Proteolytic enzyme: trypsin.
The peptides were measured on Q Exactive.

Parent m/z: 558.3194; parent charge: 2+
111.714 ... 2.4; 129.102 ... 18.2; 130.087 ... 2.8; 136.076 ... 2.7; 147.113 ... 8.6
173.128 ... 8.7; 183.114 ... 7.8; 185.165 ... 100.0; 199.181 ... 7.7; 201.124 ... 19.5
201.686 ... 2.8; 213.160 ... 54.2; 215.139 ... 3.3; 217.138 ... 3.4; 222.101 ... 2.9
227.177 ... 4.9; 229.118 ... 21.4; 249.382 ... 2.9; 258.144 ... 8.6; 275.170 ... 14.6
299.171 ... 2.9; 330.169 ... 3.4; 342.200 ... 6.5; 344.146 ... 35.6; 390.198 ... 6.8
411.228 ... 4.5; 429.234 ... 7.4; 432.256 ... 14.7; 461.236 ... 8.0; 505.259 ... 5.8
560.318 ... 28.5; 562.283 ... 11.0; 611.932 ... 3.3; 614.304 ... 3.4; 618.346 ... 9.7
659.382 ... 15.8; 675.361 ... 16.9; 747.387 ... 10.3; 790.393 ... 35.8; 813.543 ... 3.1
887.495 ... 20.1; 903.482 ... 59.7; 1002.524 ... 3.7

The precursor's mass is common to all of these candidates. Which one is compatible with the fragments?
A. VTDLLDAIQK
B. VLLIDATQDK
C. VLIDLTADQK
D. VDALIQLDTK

C
Per candidate, the matched b and y ions number 4 for A, 6 for B, 9 for C and 1 for D.

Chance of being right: 99%
Peak annotations: 147.113 = y1 | 275.170 = y2 | 390.198 = y3 | 461.236 = y4 | 562.283 = y5 | 675.361 = y6 | 790.393 = y7 | 903.482 = y8 | 213.160 = b2 | 129.102 = y1-H2O | 130.087 = y1-NH3 | 258.144 = y2-NH3 | 185.165 = a2 | 199.181 = LI-CO internal | 201.124 = ID-CO internal | 215.139 = LT internal | 227.177 = LI internal | 229.118 = ID internal | 330.169 = DLT internal | 342.200 = LID internal